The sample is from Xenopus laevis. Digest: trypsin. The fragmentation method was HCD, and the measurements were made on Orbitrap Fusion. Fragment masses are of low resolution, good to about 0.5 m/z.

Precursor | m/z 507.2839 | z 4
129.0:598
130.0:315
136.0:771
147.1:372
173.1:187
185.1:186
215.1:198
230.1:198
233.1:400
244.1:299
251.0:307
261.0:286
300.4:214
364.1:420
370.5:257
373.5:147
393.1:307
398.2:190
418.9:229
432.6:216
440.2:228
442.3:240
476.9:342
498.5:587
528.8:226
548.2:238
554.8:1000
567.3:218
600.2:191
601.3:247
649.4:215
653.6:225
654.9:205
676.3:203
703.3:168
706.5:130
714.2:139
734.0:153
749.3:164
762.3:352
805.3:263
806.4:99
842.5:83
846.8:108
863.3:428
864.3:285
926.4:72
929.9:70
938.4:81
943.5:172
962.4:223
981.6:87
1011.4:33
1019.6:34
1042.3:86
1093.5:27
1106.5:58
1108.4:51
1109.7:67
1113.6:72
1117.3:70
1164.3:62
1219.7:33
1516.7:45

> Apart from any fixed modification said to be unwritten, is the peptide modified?
No modifications to list.

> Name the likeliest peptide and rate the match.
LHLIAQELPFDRFAEVK
Estimated probability: 99%

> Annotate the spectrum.
147.1 = y1, 749.3 = y6, 432.6 = y7^2+, 1011.4 = y8, 1108.4 = y9, 554.8 = y9^2+, 251.0 = b2, 364.1 = b3, 548.2 = b5, 676.3 = b6, 805.3 = b7, 129.0 = y1-H2O, 233.1 = b2-H2O, 806.4 = b7 isotope

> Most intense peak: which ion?
The m/z 554.8 peak is y9^2+, meaning the last 9 residues (PFDRFAEVK), charge 2+.

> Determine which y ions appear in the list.
y1, y6, y7, y8 and y9.